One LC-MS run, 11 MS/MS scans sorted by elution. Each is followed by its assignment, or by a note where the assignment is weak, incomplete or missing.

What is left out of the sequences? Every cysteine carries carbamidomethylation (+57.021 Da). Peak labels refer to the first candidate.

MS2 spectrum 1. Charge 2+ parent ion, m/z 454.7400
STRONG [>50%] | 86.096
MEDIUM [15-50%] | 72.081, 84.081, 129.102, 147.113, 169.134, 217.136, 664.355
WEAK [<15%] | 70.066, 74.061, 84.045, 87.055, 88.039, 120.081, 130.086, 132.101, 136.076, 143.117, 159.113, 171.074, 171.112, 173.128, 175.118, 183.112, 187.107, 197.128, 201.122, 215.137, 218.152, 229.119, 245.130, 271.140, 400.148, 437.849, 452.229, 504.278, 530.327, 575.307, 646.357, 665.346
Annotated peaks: 86.10 is imm(L/I) | 72.08 is imm(V) | 84.08 is imm(K-NH3) | 129.10 is y1-H2O | 147.11 is y1 | 217.14 is a2 | 664.36 is y6 | 130.09 is y1-NH3 | 74.06 is imm(T) | 245.13 is b2 | 84.05 is imm(E-H2O)
Candidate peptides:
- LMVTSTEK [probable, 85%]
Modified residues: none

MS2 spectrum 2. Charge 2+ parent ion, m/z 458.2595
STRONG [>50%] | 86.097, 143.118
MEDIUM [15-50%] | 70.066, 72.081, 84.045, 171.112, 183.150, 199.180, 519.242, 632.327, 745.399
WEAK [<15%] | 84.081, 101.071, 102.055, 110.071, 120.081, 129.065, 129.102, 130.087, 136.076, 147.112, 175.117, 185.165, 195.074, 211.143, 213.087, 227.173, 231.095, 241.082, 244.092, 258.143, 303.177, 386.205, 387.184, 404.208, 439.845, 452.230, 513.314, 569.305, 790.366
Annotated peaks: 86.10 is imm(L/I) | 143.12 is a2 | 72.08 is imm(V) | 70.07 is imm(P) | 171.11 is b2 | 632.33 is y5 | 745.40 is y6 | 183.15 is int(LP-CO) | 84.05 is imm(Q-NH3) | 175.12 is y1 | 211.14 is int(LP) | 101.07 is imm(Q)
Candidate peptides:
- VALPQMTR [possible, 45%]

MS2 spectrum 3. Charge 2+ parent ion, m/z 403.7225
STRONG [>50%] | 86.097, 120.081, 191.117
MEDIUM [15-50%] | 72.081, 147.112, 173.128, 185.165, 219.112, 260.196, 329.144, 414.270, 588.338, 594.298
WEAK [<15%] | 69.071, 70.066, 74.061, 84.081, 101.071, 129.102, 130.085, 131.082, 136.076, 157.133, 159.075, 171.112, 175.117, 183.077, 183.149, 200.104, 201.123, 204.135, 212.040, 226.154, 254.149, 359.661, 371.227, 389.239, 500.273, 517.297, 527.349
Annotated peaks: 86.10 is imm(L/I) | 120.08 is imm(F) | 191.12 is a2 | 588.34 is y5 | 329.14 is int(AQE) | 219.11 is b2 | 147.11 is y1 | 260.20 is y2 | 129.10 is y1-H2O | 200.10 is int(AQ) | 84.08 is imm(K-NH3) | 130.09 is y1-NH3 | 371.23 is y3-H2O | 500.27 is y4-NH3 | 517.30 is y4 | 101.07 is imm(Q) | 389.24 is y3
Candidate peptides:
- AFAQEIK [confident, 99%]
Modified residues: none

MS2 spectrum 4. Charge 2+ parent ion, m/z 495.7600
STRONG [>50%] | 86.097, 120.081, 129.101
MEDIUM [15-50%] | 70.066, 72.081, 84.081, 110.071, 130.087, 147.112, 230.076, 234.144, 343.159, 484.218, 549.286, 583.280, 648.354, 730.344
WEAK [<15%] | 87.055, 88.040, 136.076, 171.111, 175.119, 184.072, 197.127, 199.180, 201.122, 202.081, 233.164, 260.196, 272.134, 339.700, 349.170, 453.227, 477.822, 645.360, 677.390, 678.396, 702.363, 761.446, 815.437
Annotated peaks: 86.10 is imm(L/I) | 129.10 is y1-H2O | 147.11 is y1 | 72.08 is imm(V) | 84.08 is imm(K-NH3) | 230.08 is b2 | 549.29 is y5 | 234.14 is y2 | 130.09 is y1-NH3 | 343.16 is b3 | 648.35 is y6 | 349.17 is y3 | 88.04 is imm(D) | 202.08 is a2 | 87.06 is a1 | 201.12 is int(SI)
Candidate peptides:
- NDLVSIDSK [confident, 99%]
Modified residues: none

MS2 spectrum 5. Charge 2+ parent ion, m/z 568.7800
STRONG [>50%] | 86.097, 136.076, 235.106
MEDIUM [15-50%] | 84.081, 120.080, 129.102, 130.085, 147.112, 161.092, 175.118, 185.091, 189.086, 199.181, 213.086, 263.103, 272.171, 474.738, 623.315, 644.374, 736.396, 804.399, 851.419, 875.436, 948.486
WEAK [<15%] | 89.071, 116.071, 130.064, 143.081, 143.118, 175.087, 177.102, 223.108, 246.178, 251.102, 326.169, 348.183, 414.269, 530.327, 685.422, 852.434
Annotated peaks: 86.10 is imm(L/I) | 120.08 is imm(F) | 474.74 is y8++ | 147.11 is y1 | 161.09 is a2 | 84.08 is imm(K-NH3) | 129.10 is y1-H2O | 130.09 is y1-NH3 | 851.42 is y7 | 623.32 is y5 | 736.40 is y6 | 948.49 is y8 | 189.09 is b2 | 326.17 is int(PDL) | 348.18 is y3
Candidate peptides:
- TSPDLFQNSK [confident, 99%]
Modified residues: none

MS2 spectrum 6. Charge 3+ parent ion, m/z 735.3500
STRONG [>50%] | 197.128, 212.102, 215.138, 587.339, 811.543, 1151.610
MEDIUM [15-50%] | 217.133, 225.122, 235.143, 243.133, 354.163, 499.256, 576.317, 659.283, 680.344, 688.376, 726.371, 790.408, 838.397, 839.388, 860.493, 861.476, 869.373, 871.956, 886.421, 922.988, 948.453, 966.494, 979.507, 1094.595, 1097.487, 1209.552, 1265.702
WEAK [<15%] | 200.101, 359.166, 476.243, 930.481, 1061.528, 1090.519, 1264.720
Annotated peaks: 587.34 is y5 | 688.38 is y6 | 1097.49 is b11-NH3 | 886.42 is b9 | 869.37 is b9-NH3 | 930.48 is y10 | 1090.52 is y11
Candidate peptides:
- LNGGDPANFLDCGGGATPETIK [possible, 60%]

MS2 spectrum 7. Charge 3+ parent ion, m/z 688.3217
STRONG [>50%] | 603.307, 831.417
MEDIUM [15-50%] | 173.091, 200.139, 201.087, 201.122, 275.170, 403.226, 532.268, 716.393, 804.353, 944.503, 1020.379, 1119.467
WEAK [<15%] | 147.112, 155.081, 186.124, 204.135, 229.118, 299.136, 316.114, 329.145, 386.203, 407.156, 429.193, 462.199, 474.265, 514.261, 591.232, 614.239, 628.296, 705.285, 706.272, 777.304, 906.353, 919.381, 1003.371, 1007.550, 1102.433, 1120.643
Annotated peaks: 831.42 is y8 | 603.31 is y6 | 944.50 is y9 | 716.39 is y7 | 201.09 is b2 | 532.27 is y5 | 275.17 is y3 | 1020.38 is b9 | 1119.47 is b10 | 173.09 is a2 | 403.23 is y4 | 201.12 is int(ID-CO) | 386.20 is y4-NH3 | 777.30 is b7 | 329.15 is int(AEQ) | 316.11 is b3 | 204.14 is y2 | 906.35 is b8 | 614.24 is b6 | 229.12 is int(ID) | 186.12 is y2-H2O | 299.14 is int(PSN) | 1003.37 is b9-NH3 | 705.29 is int(PSNYEN) | 429.19 is int(DIAE) | 514.26 is y5-H2O | 147.11 is y1 | 462.20 is int(PSNY) | 1102.43 is b10-NH3 | 407.16 is int(NYE)
Candidate peptides:
- AEDPSNYENVIDIAEQAGK [confident, 99%]
Modified residues: none

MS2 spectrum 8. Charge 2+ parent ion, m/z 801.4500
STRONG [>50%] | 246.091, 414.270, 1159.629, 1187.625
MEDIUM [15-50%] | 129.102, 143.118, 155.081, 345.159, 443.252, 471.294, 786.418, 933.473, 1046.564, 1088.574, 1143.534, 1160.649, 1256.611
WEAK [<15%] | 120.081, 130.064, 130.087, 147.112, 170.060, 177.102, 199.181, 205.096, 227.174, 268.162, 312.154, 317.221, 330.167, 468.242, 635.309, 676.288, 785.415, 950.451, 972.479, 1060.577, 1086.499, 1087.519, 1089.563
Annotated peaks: 1159.63 is y10 | 933.47 is y8 | 471.29 is y4 | 443.25 is b4 | 1046.56 is y9 | 129.10 is y1-H2O | 786.42 is y7 | 120.08 is imm(F) | 330.17 is b3 | 312.15 is b3-H2O | 130.09 is y1-NH3 | 147.11 is y1
Candidate peptides:
- LSELLIFSNNPNLK [confident, 99%]
Modified residues: none
Another precursor seems to contribute: MNVIGGEDFGIFSSK, charge 2, m/z 800.89; its peaks: 246.09 is b2 | 345.16 is b3 | 785.42 is y7 | 1143.53 is y11 | 1256.61 is y12

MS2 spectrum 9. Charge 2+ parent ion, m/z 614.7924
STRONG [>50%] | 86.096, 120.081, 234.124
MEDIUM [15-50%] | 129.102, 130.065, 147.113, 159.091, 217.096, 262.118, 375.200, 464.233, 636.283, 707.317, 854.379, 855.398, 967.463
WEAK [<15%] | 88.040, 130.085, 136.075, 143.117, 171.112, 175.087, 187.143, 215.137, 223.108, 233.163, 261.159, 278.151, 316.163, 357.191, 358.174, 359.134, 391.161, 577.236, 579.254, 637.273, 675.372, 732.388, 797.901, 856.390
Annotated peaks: 234.12 is a2 | 120.08 is imm(F) | 86.10 is imm(L/I) | 262.12 is b2 | 375.20 is b3 | 854.38 is y7 | 707.32 is y6 | 129.10 is y1-H2O | 147.11 is y1 | 464.23 is y3 | 967.46 is y8 | 159.09 is imm(W) | 636.28 is y5 | 278.15 is y2 | 233.16 is int(FL-CO) | 357.19 is b3-H2O | 130.09 is y1-NH3 | 88.04 is imm(D) | 391.16 is int(FAGD) | 358.17 is b3-NH3 | 359.13 is int(GDW) | 579.25 is y4 | 261.16 is int(FL)
Candidate peptides:
- NFLFAGDWMK [probable, 90%]
Modified residues: none

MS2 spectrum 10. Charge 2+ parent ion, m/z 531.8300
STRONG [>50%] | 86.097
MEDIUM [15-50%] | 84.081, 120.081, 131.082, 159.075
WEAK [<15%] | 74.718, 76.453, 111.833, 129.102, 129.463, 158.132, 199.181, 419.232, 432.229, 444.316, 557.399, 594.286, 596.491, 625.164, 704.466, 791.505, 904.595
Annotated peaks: 86.10 is imm(L/I) | 159.08 is b2 | 120.08 is imm(F) | 131.08 is a2 | 84.08 is imm(K-NH3) | 791.51 is y7 | 444.32 is y4 | 904.60 is y8 | 129.10 is y1-H2O | 704.47 is y6 | 557.40 is y5
Candidate peptides:
- SALSFLALLK [confident, 99%]
Modified residues: none

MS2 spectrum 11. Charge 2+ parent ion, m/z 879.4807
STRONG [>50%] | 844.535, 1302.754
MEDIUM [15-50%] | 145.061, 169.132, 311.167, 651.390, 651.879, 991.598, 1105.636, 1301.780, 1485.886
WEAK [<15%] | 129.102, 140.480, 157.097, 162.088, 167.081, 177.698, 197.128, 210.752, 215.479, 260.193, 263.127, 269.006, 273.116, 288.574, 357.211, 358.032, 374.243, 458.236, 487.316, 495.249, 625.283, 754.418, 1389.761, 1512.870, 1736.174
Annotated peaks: 844.54 is y7 | 651.39 is y11++ | 1105.64 is y9 | 1301.78 is y11 | 991.60 is y8 | 145.06 is b2 | 273.12 is b3 | 357.21 is y3-NH3 | 374.24 is y3 | 487.32 is y4 | 458.24 is int(PVNF) | 129.10 is y1-H2O | 260.19 is y2 | 197.13 is int(PV)
Candidate peptides:
- SGQPSPVNFPFLLNLK [confident, 99%]
Modified residues: none

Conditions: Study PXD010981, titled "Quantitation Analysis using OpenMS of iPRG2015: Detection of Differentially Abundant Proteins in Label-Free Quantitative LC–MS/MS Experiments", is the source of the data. The sample comes from Saccharomyces cerevisiae. Benchmark study testing how statistical analysis affects the detection of differentially abundant proteins in label-free LC-MS/MS. Four samples with a constant yeast tryptic digest background were spiked with six proteins at different known amounts, and each sample was analysed in three acquisitions. This project holds the OpenMS analysis exported to mzTab. Yeast tryptic digest (200 ng) spiked with six protein digests; reduced, iodoacetamide-alkylated, trypsin digested; 110 min C18 nanoLC gradient on Easy-nLC 1000; Q Exactive DDA top-10 HCD, profile mode. Sample details: strain: S288c (ATCC 204508); material: tryptic digest of whole cells with spiked-in protein digests; spike-in mixture: sample 1. Digestion was done with trypsin. Instrument: Q Exactive, HCD.